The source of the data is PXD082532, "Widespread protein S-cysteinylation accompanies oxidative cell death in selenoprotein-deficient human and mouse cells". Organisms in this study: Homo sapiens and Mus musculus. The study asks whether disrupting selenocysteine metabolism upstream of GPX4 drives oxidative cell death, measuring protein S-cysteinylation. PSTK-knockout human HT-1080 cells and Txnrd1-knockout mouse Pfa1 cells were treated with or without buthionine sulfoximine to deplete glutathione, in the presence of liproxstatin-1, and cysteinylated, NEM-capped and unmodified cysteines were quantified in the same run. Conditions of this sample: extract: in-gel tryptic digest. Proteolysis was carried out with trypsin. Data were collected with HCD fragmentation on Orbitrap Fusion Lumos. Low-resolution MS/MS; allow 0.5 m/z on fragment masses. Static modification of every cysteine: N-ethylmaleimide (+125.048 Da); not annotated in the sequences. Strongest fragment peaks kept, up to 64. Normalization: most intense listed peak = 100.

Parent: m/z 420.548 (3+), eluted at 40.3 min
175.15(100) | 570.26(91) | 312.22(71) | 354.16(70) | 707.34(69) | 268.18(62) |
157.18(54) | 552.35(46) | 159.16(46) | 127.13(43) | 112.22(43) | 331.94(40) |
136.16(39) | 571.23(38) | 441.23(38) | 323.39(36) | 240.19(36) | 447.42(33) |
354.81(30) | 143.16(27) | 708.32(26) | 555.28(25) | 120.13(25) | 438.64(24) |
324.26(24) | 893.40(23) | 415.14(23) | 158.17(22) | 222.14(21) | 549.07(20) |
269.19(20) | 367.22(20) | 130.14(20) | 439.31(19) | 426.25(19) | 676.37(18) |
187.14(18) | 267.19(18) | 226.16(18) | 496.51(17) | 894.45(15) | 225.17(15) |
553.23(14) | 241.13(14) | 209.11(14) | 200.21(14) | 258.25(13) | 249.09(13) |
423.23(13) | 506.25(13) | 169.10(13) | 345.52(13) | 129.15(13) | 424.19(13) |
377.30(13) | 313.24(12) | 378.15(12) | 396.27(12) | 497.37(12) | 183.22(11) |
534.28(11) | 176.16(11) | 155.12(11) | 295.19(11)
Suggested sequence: (+26)-IQVWHEEHR (confidence 90%)
Modifications: an acetaldehyde adduct on the N-terminus; Matched intensity: 47%; Backbone bonds with an ion: 7 of 8; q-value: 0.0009
Peak identities: y1 = 175.15; y2 = 312.22; y3 = 441.23; y4 = 570.26; y5 = 707.34; y5(2+) = 354.16; y6 = 893.40; y6(2+) = 447.42; b2 = 268.18; b3 = 367.22; y2-17 = 295.19; y3-18 = 423.23; b8-18(2+) = 534.28; a1 = 112.22; a2 = 240.19; W immonium = 159.16; y4 isotope = 571.23; y5 isotope = 708.32; y6 isotope = 894.45